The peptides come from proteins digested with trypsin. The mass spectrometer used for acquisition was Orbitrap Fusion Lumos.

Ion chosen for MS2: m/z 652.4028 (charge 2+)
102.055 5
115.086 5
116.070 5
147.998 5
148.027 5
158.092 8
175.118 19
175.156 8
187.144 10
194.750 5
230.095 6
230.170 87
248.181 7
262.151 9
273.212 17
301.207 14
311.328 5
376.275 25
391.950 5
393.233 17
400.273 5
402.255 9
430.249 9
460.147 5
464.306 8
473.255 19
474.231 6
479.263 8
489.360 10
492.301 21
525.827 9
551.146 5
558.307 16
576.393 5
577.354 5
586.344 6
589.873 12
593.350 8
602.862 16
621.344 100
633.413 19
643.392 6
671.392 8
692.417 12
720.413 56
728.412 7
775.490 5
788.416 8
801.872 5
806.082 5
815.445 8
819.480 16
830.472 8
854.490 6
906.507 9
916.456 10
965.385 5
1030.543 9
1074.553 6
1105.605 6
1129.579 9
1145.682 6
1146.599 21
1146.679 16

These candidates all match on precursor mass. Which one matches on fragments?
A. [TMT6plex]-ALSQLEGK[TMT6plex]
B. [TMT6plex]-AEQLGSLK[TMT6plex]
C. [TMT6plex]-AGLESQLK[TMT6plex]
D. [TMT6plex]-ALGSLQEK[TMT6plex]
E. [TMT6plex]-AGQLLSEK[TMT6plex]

B. Matched b and y ions stand at 2 for A, 10 for B, 4 for C, 2 for D and 2 for E.

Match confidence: 0.99
Peak assignments: E immonium 102.055; tag ion 230.170; a(1) 273.212; b(1) 301.207; y(1) 376.275; a(2) 402.255; b(2) 430.249; y(2) 489.360; b(3) 558.307; y(3) 576.393; y(4) 633.413; parent-H2O^2 643.392; b(4) 671.392; b(5) 728.412; b(6) 815.445